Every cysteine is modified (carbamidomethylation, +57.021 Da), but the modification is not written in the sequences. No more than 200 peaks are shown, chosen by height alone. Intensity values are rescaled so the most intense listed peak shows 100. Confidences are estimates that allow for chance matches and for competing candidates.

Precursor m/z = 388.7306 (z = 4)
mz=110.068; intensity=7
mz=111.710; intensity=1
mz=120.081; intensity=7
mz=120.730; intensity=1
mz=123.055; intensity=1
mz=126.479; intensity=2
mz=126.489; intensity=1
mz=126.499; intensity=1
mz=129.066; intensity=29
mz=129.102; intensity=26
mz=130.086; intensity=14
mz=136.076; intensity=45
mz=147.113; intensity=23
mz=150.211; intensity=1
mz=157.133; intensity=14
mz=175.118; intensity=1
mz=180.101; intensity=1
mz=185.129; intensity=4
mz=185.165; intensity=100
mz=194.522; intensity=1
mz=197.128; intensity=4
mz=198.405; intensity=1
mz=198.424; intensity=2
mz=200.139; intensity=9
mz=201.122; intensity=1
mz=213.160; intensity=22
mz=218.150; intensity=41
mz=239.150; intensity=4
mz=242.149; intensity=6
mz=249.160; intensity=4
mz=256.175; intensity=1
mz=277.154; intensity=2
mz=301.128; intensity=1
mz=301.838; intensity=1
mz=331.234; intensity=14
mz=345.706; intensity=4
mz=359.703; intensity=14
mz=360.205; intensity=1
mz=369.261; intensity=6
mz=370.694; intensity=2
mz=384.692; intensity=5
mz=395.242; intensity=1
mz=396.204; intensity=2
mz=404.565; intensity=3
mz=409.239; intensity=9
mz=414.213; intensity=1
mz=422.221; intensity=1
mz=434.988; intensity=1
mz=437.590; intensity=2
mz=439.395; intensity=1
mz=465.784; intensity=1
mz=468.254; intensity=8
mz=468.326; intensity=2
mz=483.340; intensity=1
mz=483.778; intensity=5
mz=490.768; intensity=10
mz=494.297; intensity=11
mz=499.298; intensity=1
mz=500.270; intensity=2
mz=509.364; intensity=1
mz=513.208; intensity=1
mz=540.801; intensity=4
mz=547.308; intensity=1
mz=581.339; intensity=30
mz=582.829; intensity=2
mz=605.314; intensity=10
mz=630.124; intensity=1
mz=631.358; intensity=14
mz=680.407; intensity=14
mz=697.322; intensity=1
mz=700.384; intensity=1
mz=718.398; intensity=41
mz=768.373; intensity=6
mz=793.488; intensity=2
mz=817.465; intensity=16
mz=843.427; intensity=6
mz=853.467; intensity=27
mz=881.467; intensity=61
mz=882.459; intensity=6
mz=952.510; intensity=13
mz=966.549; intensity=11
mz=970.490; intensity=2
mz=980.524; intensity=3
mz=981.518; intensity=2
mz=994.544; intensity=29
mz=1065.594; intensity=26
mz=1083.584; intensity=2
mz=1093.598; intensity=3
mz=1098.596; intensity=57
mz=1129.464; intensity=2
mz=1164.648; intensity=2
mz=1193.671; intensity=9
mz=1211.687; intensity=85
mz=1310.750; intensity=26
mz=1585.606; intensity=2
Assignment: GALVIVRPDHYIAK
Confidence: 0.99
Other contenders: -
Mods: none | Observed mass: 1550.893 Da
Assignments: 129.066 is b2, 129.102 is y1-H2O, 130.086 is y1-NH3, 136.076 is Imm-Y, 147.113 is y1, 200.139 is y2-H2O, 201.122 is y2-NH3, 218.150 is y2, 242.149 is b3, 331.234 is y3, 369.261 is int(IVR), 404.565 is y10^3+, 414.213 is int(HYI), 422.221 is y7^2+, 437.590 is y11^3+, 468.254 is int(VRPD), 468.326 is int(VIVR), 494.297 is y4, 500.270 is y8^2+, 513.208 is int(PDHY), 540.801 is y9-H2O^2+, 631.358 is y5, 843.427 is y7, 1098.596 is y9, 1193.671 is y10-H2O, 1211.687 is y10, 1310.750 is y11

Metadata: In terms of species, the sample is from Sordaria macrospora. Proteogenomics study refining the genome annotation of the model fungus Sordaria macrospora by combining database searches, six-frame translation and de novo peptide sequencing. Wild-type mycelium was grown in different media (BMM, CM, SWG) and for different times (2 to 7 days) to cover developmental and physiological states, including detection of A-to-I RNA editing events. Mycelium ground in liquid nitrogen, buffer extraction, ethanol precipitation, trypsin or GluC digestion; fractionated peptides on Ultimate 3000 nanoLC with Q Exactive HF, or unfractionated on Orbitrap Fusion Lumos for label-free quantification and PRM; PEAKS searches. Sample conditions: strain: R19027 (wild type); genotype: wild type; genome: PRJNA391581; material: mycelium; time: 7 days; medium: BMM liquid medium; method: trypsin digestion, pH 8. Proteins were digested with trypsin.